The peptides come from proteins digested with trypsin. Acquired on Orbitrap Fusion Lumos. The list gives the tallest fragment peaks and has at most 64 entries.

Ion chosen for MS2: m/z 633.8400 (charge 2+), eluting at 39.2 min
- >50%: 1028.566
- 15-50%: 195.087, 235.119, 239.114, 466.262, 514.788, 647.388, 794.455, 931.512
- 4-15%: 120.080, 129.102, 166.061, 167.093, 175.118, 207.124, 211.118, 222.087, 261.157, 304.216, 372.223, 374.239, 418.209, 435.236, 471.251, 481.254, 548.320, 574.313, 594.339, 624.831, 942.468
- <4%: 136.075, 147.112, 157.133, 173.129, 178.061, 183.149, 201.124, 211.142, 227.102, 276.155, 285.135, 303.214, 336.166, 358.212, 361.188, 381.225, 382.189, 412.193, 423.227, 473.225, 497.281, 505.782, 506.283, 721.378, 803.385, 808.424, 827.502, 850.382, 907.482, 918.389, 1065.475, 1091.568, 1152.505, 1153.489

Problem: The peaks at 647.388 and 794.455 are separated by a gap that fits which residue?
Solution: The residue matching the gap of 147.067 is phenylalanine (F), residue mass 147.068.

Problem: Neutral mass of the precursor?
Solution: 1265.665 Da, where the mass equals 2 times (m/z − 1.00728).

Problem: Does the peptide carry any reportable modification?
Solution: No, none.

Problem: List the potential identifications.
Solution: THPHFVIPYR
Match confidence: near certain

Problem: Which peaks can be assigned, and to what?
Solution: 120.08 [Imm-F]; 136.08 [Imm-Y]; 175.12 [y(1)+]; 183.15 [int(IP-CO)]; 207.12 [int(HP-CO)]; 211.12 [a(2)+]; 211.14 [int(IP)]; 235.12 [int(HP)]; 239.11 [b(2)+]; 285.14 [int(HF)]; 336.17 [b(3)+]; 382.19 [int(PHF)]; 418.21 [y(3)-NH3+]; 435.24 [y(3)+]; 466.26 [y(7)++]; 473.23 [b(4)+]; 481.25 [int(PHFV)]; 514.79 [y(8)++]; 548.32 [y(4)+]; 594.34 [int(PHFVI)]; 624.83 [p-H2O++]; 647.39 [y(5)+]; 794.46 [y(6)+]; 931.51 [y(7)+]; 1028.57 [y(8)+]

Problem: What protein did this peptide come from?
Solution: Amyloid-beta precursor protein (APP, P05067), residues 107 to 116.

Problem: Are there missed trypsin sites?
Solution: Zero missed sites.